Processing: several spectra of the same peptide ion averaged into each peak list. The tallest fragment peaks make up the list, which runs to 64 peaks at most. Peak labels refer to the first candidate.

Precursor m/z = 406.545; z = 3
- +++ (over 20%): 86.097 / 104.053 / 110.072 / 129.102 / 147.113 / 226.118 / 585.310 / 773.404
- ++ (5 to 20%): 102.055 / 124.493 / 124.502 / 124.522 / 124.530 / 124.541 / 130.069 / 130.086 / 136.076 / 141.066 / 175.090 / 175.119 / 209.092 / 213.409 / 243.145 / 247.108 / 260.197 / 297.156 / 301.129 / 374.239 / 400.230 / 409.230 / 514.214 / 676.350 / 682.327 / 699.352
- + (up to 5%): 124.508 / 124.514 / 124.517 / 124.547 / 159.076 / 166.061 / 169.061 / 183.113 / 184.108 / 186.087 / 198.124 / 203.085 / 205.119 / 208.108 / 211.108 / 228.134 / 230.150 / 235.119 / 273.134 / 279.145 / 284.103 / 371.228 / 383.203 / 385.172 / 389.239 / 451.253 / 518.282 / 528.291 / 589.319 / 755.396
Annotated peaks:
imm(L/I)	86.10
imm(E)	102.06
imm(M)	104.05
y1-H2O	129.10
y1-NH3	130.09
y1	147.11
a2	175.09
b2	203.09
y2	260.20
y3-H2O	371.23
internal PSAE	385.17
y3	389.24
y8 2+	451.25
internal PSAEE	514.21
y4	518.28
y5	589.32
y6	676.35
b7-H2O	682.33
y7-H2O	755.40
y7	773.40
Best match: MANKPSAEELK
How sure: 0.99
Cleavages seen: 9 of 10
Protein match: Peptide methionine sulfoxide reductase MsrB (msrB, P0A746)
Stretches of unproven order: M1-A2

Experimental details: In terms of species, the sample is from Escherichia coli. MS/MS fragmentation: HCD.